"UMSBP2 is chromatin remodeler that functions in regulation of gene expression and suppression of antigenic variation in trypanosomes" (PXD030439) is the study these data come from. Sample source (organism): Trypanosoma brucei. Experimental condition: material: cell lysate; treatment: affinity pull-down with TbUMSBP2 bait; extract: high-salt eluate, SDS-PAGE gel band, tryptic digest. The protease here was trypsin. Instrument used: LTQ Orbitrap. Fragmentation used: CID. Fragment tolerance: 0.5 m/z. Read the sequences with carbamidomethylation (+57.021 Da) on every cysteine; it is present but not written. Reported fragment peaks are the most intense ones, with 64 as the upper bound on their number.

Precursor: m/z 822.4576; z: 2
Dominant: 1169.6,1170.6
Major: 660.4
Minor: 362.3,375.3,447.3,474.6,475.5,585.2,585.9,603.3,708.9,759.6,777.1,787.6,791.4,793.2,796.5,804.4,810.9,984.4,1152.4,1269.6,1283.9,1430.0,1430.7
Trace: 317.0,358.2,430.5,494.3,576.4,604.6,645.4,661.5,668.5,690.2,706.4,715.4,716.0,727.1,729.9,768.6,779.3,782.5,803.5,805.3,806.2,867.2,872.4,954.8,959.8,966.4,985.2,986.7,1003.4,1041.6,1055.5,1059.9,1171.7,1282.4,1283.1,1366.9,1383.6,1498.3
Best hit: TIFIPIEAVGEVNNK
Posterior probability: 99%
Modifications: none | Molecular formula: C75H122N18O23 | Error: +4.6 ppm | Share of listed intensity explained: 46% | Backbone bonds with an ion: 7 of 14 | Protein's organism: Trypanosoma brucei
Fragment annotation: y(3)-NH3 at 358.2 | b(3) at 362.3 | y(3) at 375.3 | a(4) at 447.3 | y(4) at 474.6 | y(11)^2+ or y(5)-H2O at 585.2 | y(5) at 603.3 | y(6) at 660.4 | y(6) isotope at 661.5 | y(7) at 759.6 | b(7)-H2O at 796.5 | b(10) at 1041.6 | y(10)-NH3 at 1055.5 | b(11)-H2O or y(11)-NH3 at 1152.4 | y(11) at 1169.6 | b(12) at 1269.6